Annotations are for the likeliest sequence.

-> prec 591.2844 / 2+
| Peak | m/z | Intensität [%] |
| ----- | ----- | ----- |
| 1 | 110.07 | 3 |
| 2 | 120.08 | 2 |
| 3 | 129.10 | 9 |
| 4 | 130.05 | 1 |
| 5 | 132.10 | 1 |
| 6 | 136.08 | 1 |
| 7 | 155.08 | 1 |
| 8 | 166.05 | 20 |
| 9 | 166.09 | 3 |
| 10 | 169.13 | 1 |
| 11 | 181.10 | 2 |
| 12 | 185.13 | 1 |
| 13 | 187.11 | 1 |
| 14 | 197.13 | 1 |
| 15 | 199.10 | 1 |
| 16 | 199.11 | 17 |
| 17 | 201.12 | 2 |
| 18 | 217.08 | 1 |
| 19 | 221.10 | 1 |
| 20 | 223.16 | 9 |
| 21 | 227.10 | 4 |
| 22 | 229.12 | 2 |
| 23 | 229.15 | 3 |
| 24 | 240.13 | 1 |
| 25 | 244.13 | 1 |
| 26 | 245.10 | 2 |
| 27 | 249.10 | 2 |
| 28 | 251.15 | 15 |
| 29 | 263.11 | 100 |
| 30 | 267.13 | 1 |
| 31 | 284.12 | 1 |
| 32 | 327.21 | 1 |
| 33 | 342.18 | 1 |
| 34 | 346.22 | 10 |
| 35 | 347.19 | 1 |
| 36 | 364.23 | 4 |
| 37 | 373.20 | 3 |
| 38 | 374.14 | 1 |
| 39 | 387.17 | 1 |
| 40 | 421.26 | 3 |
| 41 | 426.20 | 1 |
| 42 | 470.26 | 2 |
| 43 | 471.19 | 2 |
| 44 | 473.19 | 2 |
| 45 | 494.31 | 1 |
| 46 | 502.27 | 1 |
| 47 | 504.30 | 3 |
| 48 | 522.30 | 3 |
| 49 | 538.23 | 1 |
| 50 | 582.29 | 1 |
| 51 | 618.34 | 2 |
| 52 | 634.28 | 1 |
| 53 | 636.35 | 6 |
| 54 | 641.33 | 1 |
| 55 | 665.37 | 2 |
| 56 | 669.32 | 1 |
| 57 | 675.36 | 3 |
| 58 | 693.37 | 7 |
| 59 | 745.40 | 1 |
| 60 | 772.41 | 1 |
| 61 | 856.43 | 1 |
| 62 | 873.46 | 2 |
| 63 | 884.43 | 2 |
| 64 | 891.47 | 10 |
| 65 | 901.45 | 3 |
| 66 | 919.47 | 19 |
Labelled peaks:
ion	m/z
y1 +M[+15.9949]	166.05
y2 +P	263.11
b2 +HL	251.15
b3 +L	364.23
b4 +G	421.26
b5 +T	522.30
b6 +N	636.35
b7 +G	693.37
b7++	347.19
b9 +PE	919.47
y2-CH4SO	199.11
y2-H2O	245.10
y3-H2O	374.14
y4-H2O	471.19
b3-H2O	346.22
b5-H2O	504.30
b6-H2O	618.34
b7-H2O	675.36
b8-H2O	772.41
b9-H2O	901.45
a2	223.16
a5	494.31
a7	665.37
a9	891.47
precursor-H2O++	582.29
internal GP	155.08
internal PE	227.10
internal GPE	284.12
Imm-H	110.07
Top candidate: HLLGTNGPEPM[+15.9949]
Assignment confidence: confident
Molecular formula: C50H80N14O17S | Explained intensity: 80% | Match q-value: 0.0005 | Protein match: Mitochondrial import receptor subunit tomm-70 (tomm-70, Q02335) | Position in protein: 511-521 | Species: Caenorhabditis elegans | Precursor neutral mass: 1180.554 Da | Specificity: one end was not made by the enzyme

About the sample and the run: The analysed material came from Caenorhabditis elegans. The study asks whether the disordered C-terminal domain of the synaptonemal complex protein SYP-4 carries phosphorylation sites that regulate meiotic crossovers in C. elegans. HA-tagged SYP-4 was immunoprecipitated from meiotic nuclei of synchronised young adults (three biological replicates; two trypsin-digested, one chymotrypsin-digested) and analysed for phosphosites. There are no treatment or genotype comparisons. The digestion used chymotrypsin.